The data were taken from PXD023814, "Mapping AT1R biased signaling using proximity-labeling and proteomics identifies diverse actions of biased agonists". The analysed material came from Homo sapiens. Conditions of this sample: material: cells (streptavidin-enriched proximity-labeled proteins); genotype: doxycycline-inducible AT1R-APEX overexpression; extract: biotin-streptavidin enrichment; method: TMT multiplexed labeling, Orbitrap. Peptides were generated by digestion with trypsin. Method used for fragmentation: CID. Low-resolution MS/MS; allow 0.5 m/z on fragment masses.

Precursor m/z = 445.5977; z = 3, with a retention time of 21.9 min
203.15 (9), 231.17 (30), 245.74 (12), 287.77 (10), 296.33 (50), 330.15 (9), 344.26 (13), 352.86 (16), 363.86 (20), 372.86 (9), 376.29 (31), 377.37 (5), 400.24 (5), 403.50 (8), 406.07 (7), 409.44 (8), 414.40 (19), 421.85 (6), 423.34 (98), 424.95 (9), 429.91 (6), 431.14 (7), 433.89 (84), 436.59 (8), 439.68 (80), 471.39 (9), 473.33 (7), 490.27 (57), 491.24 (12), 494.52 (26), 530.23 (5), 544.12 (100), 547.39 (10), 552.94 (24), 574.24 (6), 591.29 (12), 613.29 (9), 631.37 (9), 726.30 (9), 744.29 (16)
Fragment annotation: 376.29: y1 +K(tmt), 490.27: y2 +N, 245.74: y2^2, 591.29: y3 +T, 296.33: y3^2, 352.86: y4^2 +L, 403.50: y5^2 +T, 552.94: y8^2 +VSL, 231.17: b2 +TE, 330.15: b3 +V, 530.23: b5 +SL, 631.37: b6 +T, 744.29: b7 +L, 372.86: b7^2, 423.34: b8^2 +T, 473.33: y2-NH3, 574.24: y3-NH3, 613.29: b6-H2O, 363.86: b7-H2O^2, 414.40: b8-H2O^2, 471.39: b9-H2O^2, 203.15: a2, 439.68: parent-H2O^3, 377.37: y1 M+1, 491.24: y2 M+1
Likeliest peptide: TEVSLTLTNK(tmt) 0.99
Modifications: a TMT 6/10/11-plex tag on K10 | Cleavages seen: 7 of 9 | Protein: Ras GTPase-activating-like protein IQGAP1 (IQGAP1, P46940)